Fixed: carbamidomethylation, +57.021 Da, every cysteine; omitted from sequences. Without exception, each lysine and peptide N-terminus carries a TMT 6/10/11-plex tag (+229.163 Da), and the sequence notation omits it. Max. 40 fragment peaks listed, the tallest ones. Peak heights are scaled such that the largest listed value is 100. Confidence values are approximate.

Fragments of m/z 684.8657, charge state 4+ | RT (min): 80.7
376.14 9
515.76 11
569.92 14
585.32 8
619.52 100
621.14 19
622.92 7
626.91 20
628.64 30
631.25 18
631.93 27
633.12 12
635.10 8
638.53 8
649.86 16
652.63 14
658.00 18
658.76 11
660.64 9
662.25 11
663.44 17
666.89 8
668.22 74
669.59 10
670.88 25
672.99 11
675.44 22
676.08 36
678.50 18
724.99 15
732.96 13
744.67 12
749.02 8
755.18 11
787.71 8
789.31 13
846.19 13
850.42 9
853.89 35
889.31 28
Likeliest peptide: LVN(+0.98)ECLAEELPHIHAFEQK [0.90]
Modifications: deamidation on N3 | Formula: C117[13C]8H196N28[15N]2O36S | Calculated monoisotopic mass: 2735.4358 Da | Precursor error: -0.8 ppm | Bond coverage: 6 of 18 | Protein match: BolA-like protein 2 (Bola2, Q8BGS2) | Organism: Mus musculus | Observed mass: 2735.434 Da | Residues the ladder does not order: L1-C5, L6-A7, P11-Q18
Peak identities: 376.14 -> y1; 668.22 -> y9++; 724.99 -> y10++; 789.31 -> y11++; 853.89 -> y12++; 569.92 -> y12+++; 631.25 -> y14+++

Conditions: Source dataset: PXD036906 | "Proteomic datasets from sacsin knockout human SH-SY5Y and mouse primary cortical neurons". Sample: Mus musculus. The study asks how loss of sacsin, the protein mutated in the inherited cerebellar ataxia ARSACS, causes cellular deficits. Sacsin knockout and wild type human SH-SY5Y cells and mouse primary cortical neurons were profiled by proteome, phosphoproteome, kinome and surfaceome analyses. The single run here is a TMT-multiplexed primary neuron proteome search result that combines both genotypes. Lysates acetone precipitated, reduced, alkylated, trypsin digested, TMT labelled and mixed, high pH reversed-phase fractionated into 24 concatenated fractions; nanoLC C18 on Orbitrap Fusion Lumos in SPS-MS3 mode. Enzyme: trypsin. Dissociation method: CID. Low-resolution MS/MS; allow 0.5 m/z on fragment masses.